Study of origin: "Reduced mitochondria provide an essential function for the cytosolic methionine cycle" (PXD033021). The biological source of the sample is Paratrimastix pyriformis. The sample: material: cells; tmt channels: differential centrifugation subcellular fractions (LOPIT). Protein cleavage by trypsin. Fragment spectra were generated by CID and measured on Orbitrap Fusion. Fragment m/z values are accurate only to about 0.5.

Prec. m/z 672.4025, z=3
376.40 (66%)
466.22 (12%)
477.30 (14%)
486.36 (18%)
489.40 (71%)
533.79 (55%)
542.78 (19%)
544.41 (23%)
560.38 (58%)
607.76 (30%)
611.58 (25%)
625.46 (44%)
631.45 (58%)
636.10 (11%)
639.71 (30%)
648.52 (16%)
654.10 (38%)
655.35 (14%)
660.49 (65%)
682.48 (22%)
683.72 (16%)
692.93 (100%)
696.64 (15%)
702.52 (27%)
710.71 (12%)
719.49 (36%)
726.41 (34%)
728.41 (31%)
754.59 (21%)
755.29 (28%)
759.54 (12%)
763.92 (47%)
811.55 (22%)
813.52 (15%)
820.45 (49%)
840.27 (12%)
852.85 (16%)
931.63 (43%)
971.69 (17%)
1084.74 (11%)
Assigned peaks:
376.40  y1
466.22  y7++
477.30  b8-H2O++
486.36  b8++
489.40  y2
542.78  b9++
560.38  y3
631.45  y4
648.52  b11-H2O++
692.93  b12++
702.52  y5
719.49  b13-H2O++
726.41  b5
728.41  b13++
763.92  b14++
811.55  b15-H2O++
813.52  b6
820.45  b15++
931.63  y7
971.69  b8
1084.74  b9
Match: (tmt)-VVNIASGTLN(deam)NAAALK(tmt) - tentative, 60%; else (tmt)-VVNIASGTLNN(deam)AAALK(tmt) - tentative, 40%
Source protein: serine--tRNA ligase (PAPYR_8621, A0ABQ8UAB9)
Protein positions: 351-366